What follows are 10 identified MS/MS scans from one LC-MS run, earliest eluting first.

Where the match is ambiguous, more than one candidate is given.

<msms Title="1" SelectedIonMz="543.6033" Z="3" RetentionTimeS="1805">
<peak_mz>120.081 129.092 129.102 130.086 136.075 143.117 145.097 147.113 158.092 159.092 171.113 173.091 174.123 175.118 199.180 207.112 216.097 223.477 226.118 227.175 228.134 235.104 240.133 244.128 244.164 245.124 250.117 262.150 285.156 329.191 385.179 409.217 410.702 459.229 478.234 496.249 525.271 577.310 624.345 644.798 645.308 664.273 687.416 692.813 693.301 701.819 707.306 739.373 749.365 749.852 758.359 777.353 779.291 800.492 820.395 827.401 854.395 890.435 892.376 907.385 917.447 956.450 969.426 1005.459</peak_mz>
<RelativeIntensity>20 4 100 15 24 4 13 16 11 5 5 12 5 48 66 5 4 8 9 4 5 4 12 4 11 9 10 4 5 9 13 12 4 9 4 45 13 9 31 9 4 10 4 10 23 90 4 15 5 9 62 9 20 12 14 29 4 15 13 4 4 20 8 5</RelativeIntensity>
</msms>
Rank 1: IINYRDDDKSFSR [99%]
Modifications: none
Measured neutral mass: 1627.788 Da
Ion assignments:
120.081 → imm F
136.075 → imm Y
158.092 → y1-NH3
175.118 → y1
199.180 → a2
227.175 → b2
228.134 → int. IN
244.128 → int. DK
245.124 → y2-NH3
262.150 → y2
409.217 → y3
496.249 → y4
624.345 → y5
644.798 → y10^2
692.813 → y11-H2O^2
693.301 → y11-NH3^2
701.819 → y11^2
739.373 → y6
749.852 → y12-NH3^2
758.359 → y12^2
854.395 → y7
890.435 → b7
969.426 → y8
1005.459 → b8

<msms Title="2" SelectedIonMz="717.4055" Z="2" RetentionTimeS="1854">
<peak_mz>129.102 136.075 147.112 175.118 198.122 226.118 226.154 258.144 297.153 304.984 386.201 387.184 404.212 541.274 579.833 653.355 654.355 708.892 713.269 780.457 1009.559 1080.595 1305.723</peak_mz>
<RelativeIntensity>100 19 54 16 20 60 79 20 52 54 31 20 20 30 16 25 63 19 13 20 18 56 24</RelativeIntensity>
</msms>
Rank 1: KPQALLELHQEK [99%]
Modifications: none
Measured neutral mass: 1432.796 Da
Ion assignments:
129.102 → y1-H2O
147.112 → y1
198.122 → int. PQ-CO
226.118 → int. PQ
226.154 → b2
258.144 → y2-H2O
297.153 → int. PQA
386.201 → y3-H2O
387.184 → y3-NH3
404.212 → y3
541.274 → y4
579.833 → b10^2
653.355 → y11^2
654.355 → y5
708.892 → precursor-NH3^2
780.457 → b7
1009.559 → y8
1080.595 → y9
1305.723 → y11

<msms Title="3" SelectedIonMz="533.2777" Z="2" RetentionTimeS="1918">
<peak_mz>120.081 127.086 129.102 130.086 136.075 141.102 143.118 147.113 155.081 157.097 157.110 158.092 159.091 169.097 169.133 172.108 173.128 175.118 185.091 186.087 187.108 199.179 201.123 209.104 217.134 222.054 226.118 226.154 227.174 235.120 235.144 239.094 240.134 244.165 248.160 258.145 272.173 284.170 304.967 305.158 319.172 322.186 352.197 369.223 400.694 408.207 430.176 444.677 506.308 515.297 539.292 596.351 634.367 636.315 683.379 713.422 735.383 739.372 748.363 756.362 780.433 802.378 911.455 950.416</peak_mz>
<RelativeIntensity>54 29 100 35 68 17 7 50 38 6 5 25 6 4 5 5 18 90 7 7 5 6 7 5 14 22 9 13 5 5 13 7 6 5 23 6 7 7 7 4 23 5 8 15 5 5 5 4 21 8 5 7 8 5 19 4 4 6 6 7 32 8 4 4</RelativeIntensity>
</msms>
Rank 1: GPMPSGGIPPR [99%]
Modifications: none
Measured neutral mass: 1064.541 Da
Ion assignments:
127.086 → a2
155.081 → b2
157.110 → y1-H2O
158.092 → y1-NH3
175.118 → y1
272.173 → y2
352.197 → y3-NH3
369.223 → y3
596.351 → y6
683.379 → y7
780.433 → y8

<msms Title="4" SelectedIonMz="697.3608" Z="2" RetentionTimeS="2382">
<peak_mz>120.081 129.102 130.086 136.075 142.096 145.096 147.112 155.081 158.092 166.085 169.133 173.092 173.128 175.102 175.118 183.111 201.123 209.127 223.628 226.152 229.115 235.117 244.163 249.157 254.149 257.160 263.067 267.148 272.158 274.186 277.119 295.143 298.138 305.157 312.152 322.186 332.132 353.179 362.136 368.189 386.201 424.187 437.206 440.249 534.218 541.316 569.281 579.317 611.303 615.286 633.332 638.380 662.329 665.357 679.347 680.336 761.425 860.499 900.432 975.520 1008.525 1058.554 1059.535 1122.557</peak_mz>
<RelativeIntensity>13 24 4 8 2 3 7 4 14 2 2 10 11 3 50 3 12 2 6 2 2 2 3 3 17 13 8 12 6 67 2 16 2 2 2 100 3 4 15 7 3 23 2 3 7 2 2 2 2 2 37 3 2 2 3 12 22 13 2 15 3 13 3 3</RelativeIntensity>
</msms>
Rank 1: ATVM[Oxidation]DVKPVDFR [99%]
Modifications: oxidation on M4
Measured neutral mass: 1392.707 Da
Ion assignments:
120.081 → imm F
145.096 → a2
155.081 → b2-H2O
158.092 → y1-NH3
173.092 → b2
173.128 → int. TV-CO
175.118 → y1
183.111 → int. TV-H2O
201.123 → int. TV
226.152 → int. KP
244.163 → a3
254.149 → b3-H2O
263.067 → int. M[Oxidation]D
272.158 → b3
305.157 → y2-NH3
312.152 → int. PVD
322.186 → y2
362.136 → int. VM[Oxidation]D
437.206 → y3
440.249 → int. DVKP
534.218 → b5
615.286 → b6-H2O
633.332 → y5
665.357 → precursor-CH4SO^2
761.425 → y6
860.499 → y7
975.520 → y8
1008.525 → b10-CH4SO
1058.554 → y9-CH4SO
1122.557 → y9

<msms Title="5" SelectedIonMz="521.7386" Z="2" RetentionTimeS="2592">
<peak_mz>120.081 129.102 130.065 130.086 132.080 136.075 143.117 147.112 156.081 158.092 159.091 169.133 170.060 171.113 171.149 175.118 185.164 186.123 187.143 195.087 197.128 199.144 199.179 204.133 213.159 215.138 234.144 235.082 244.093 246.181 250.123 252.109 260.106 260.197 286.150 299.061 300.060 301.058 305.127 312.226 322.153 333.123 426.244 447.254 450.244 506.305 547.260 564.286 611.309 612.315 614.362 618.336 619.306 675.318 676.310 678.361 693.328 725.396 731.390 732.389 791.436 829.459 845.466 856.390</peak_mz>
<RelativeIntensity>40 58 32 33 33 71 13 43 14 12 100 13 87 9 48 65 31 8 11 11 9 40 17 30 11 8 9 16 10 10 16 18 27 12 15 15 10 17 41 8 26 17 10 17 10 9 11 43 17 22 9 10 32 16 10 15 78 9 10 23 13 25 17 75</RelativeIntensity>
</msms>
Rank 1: WYENFQR [99%]
Modifications: none
Measured neutral mass: 1041.463 Da
Ion assignments:
120.081 → imm F
136.075 → imm Y
158.092 → y1-NH3
159.091 → imm W
175.118 → y1
286.150 → y2-NH3
322.153 → a2
450.244 → y3
547.260 → y4-NH3
564.286 → y4
675.318 → y5-H2O
693.328 → y5
856.390 → y6

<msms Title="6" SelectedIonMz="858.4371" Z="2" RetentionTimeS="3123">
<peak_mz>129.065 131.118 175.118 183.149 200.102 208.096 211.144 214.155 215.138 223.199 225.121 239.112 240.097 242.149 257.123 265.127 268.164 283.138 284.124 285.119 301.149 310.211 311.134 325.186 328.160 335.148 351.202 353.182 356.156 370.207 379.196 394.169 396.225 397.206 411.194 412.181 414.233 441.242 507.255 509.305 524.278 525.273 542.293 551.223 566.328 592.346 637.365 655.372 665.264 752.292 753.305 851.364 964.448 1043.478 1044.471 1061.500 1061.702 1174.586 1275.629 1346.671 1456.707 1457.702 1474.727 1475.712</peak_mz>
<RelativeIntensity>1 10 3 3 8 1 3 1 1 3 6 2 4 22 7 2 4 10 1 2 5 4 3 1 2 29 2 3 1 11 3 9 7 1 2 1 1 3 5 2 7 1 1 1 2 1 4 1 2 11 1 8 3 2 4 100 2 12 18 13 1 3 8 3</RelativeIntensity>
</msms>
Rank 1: LQQATLPIVSNTDC[Carbamidomethyl]R [99%]
Modifications: carbamidomethylation on C14
Measured neutral mass: 1714.860 Da
Ion assignments:
175.118 → y1
183.149 → int. LP-CO
200.102 → int. QA
211.144 → int. LP
214.155 → a2
215.138 → int. TL
225.121 → b2-NH3
242.149 → b2
257.123 → int. QQ
283.138 → int. QAT-H2O
301.149 → int. QAT
310.211 → int. PIV
328.160 → int. QQA
335.148 → y2
353.182 → b3-NH3
370.207 → b3
414.233 → int. QATL
441.242 → b4
524.278 → b5-H2O
542.293 → b5
551.223 → y4
637.365 → b6-H2O
655.372 → b6
665.264 → y5
752.292 → y6
851.364 → y7
964.448 → y8
1044.471 → y9-NH3
1061.500 → y9
1174.586 → y10
1275.629 → y11
1346.671 → y12
1456.707 → y13-H2O
1457.702 → y13-NH3
1474.727 → y13

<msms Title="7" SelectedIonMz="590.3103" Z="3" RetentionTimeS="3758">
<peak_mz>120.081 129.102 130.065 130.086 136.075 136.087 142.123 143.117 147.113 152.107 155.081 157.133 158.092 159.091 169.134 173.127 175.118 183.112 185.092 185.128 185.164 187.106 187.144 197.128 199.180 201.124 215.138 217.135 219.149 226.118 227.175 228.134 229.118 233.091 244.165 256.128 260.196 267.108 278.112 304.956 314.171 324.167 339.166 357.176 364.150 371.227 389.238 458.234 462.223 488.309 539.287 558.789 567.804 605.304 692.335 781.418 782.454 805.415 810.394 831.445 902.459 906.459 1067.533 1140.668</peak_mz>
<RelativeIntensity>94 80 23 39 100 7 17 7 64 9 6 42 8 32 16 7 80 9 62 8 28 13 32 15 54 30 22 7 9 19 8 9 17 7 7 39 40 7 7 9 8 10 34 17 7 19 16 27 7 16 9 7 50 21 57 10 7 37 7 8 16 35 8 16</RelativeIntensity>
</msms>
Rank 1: LTSVHENLNSWVELK [90%]
Modifications: none
Measured neutral mass: 1767.909 Da
Ion assignments:
129.102 → y1-H2O
130.086 → y1-NH3
147.113 → y1
159.091 → imm W
187.144 → a2
197.128 → b2-H2O
215.138 → b2
260.196 → y2
371.227 → y3-H2O
389.238 → y3
488.309 → y4

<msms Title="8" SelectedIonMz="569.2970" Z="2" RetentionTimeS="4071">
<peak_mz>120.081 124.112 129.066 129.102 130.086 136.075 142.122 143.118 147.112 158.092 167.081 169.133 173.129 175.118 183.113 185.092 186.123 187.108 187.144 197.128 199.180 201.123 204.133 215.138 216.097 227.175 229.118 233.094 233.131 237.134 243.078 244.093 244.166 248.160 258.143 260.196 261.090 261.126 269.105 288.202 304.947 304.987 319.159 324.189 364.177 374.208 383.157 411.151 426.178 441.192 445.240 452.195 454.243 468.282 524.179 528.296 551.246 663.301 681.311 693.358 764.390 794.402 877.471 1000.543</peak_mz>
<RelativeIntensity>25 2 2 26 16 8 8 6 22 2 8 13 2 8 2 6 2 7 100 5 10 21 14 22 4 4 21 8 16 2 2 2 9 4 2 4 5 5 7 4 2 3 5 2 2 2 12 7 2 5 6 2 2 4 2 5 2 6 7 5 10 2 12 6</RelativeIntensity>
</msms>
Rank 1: M[Oxidation]ILAFEELR [95%]
Modifications: oxidation on M1
Measured neutral mass: 1136.579 Da
Ion assignments:
120.081 → imm F
158.092 → y1-NH3
175.118 → y1
197.128 → b2-CH4SO
233.131 → a2
261.126 → b2
288.202 → y2
374.208 → b3
445.240 → b4
693.358 → y5
764.390 → y6
877.471 → y7

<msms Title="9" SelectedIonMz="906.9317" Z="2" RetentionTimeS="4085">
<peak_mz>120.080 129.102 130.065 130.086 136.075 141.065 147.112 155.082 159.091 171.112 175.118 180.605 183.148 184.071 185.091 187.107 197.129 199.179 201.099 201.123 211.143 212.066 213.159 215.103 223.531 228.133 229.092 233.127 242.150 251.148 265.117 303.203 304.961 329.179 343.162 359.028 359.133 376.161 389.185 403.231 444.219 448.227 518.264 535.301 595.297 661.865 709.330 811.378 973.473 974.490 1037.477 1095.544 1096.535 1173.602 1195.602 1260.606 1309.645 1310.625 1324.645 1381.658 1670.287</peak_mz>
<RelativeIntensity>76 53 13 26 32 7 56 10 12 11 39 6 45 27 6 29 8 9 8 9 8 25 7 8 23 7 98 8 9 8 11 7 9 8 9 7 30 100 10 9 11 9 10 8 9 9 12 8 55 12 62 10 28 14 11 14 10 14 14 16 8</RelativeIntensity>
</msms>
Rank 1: NNFLSSLPEEM[Oxidation]SSLTK [90%]
Modifications: oxidation on M11
Measured neutral mass: 1811.849 Da
Ion assignments:
120.080 → imm F
129.102 → y1-H2O
130.086 → y1-NH3
147.112 → y1
183.148 → int. LP-CO
201.099 → a2
201.123 → int. LS
211.143 → int. LP
212.066 → b2-NH3
229.092 → b2
359.133 → b3-NH3
376.161 → b3
535.301 → y5
811.378 → y7
1037.477 → y9
1173.602 → y11-CH4SO

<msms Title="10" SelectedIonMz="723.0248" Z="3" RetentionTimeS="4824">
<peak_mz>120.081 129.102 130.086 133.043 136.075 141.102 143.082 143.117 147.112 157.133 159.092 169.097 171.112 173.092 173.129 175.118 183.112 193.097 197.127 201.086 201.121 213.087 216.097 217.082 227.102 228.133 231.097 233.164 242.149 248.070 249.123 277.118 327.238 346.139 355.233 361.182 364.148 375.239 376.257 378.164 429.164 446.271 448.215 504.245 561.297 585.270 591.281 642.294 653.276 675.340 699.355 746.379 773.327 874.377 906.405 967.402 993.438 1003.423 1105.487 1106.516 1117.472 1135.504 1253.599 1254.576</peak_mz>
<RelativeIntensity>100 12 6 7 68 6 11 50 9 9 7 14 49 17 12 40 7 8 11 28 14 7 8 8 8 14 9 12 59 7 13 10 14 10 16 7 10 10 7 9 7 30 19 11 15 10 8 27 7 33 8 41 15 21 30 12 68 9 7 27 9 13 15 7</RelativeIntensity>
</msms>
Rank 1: GLAILSETEFLSC[Carbamidomethyl]ANDASIR [99%]
Modifications: carbamidomethylation on C13
Measured neutral mass: 2166.053 Da
Ion assignments:
120.081 → imm F
133.043 → imm C(cam)
143.117 → a2
171.112 → b2
173.129 → int. LS-CO
175.118 → y1
183.112 → int. LS-H2O
201.121 → int. LS
213.087 → int. ET-H2O
217.082 → int. SE
231.097 → int. ET
242.149 → b3
248.070 → int. SC[Carbamidomethyl]
249.123 → int. EF-CO
277.118 → int. EF
327.238 → a4
355.233 → b4
378.164 → int. TEF
446.271 → y4
561.297 → y5
675.340 → y6
746.379 → y7
906.405 → y8
993.438 → y9
1106.516 → y10
1253.599 → y11

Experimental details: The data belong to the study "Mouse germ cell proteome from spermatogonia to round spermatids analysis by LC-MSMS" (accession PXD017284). Sample source (organism): Mus musculus. Experimental condition: material: male germ cells; fraction: fraction 3. Digestion enzyme: trypsin. Precursors were fragmented using HCD; instrument: Q Exactive HF.